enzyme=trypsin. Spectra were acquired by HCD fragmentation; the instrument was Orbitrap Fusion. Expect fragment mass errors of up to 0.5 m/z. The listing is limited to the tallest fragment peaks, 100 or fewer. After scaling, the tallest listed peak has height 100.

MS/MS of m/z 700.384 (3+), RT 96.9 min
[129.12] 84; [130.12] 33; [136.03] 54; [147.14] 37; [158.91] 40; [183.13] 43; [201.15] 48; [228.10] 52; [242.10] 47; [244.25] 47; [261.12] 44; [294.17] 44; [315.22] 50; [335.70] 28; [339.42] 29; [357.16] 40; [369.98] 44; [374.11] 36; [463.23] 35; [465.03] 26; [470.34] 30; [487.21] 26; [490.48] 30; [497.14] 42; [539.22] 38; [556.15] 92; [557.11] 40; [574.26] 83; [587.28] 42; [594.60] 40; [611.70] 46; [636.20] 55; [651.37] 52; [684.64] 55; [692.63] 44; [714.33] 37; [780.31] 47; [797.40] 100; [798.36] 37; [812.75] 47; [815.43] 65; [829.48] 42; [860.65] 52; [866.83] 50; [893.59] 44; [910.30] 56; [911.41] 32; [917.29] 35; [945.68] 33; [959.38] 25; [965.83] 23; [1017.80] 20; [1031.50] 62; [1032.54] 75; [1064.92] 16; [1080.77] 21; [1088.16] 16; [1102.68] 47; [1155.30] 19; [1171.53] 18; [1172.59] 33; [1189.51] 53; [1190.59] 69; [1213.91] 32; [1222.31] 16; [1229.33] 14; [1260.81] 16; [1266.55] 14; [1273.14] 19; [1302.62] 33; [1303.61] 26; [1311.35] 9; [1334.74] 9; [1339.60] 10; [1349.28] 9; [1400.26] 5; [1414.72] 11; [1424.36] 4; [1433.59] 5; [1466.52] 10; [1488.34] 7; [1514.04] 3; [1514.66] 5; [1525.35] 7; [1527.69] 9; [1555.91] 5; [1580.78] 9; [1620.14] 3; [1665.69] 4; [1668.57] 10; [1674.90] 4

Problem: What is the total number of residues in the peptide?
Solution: It has 20 residues.

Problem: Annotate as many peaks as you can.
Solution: 147.14 = y_1, 242.10 = b_2, 244.25 = y_4^2, 261.12 = y_2, 374.11 = y_3, 487.21 = y_4, 490.48 = b_10-H2O^2, 539.22 = b_6-NH3, 556.15 = b_6, 557.11 = b_6 isotope, 574.26 = y_5, 780.31 = b_8-NH3, 797.40 = b_8, 798.36 = b_8 isotope, 815.43 = y_7, 910.30 = b_9, 911.41 = b_9 isotope, 1031.50 = y_9, 1102.68 = y_10, 1171.53 = y_11-H2O, 1189.51 = y_11, 1266.55 = b_13-H2O, 1302.62 = y_12, 1303.61 = y_12 isotope

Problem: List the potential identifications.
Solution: QLAGADLQISASELQSILNK [confident]

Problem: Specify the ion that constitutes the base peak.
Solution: The peak at m/z 797.40 is b_8: the first 8 residues (QLAGADLQ), charge 1+.